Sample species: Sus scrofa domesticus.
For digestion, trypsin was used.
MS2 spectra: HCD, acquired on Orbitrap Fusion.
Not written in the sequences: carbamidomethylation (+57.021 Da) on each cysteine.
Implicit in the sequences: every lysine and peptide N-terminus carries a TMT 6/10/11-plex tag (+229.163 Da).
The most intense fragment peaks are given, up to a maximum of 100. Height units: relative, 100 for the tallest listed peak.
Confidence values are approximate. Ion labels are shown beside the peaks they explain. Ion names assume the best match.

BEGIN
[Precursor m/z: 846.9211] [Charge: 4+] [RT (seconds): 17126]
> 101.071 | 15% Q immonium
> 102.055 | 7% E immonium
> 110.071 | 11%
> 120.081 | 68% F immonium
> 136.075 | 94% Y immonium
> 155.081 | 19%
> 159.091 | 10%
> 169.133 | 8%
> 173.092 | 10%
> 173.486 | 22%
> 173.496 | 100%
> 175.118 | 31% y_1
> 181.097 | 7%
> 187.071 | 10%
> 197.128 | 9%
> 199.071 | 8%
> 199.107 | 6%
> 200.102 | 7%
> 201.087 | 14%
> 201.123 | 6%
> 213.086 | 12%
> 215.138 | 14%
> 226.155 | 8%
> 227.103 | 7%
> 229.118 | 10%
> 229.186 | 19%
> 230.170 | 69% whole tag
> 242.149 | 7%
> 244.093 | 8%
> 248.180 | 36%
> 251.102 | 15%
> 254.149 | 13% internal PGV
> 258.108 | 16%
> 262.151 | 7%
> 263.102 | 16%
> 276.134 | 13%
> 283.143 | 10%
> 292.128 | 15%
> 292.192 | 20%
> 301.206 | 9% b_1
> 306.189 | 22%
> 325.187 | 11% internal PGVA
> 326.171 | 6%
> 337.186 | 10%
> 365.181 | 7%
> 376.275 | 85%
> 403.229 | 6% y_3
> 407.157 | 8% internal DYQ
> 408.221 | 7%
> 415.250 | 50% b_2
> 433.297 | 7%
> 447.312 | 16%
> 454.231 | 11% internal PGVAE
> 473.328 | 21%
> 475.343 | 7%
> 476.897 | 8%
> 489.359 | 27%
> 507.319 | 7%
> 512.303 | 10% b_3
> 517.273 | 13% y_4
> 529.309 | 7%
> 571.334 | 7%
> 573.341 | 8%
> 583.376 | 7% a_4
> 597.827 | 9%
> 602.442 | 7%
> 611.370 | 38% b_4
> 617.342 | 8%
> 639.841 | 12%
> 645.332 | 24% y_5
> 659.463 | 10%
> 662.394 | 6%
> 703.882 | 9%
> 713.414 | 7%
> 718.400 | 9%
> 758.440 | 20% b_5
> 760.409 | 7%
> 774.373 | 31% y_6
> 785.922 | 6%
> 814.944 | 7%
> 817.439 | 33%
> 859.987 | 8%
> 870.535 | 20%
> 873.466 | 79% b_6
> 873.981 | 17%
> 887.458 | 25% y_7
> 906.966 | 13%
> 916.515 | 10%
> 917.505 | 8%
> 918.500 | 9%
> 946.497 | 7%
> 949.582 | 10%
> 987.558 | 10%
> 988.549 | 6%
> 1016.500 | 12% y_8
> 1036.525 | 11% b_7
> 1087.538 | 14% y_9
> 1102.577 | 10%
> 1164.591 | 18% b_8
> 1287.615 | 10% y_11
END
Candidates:
#1 ANPVFDYQLYFQEPGVAEAELEQNLDR (confidence 99%)
Mods: only the fixed ones | Chemical formula: C150[13C]4H227N36[15N]O49 | Monoisotopic mass: 3383.6513 Da | Error: +1.2 ppm | Matched intensity: 41% | Bonds covered: 17 of 26 | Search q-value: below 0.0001 | Neutral mass: 3383.655 Da | Order not fixed by the main ion series: L9-V16, A17-E18, L25-D26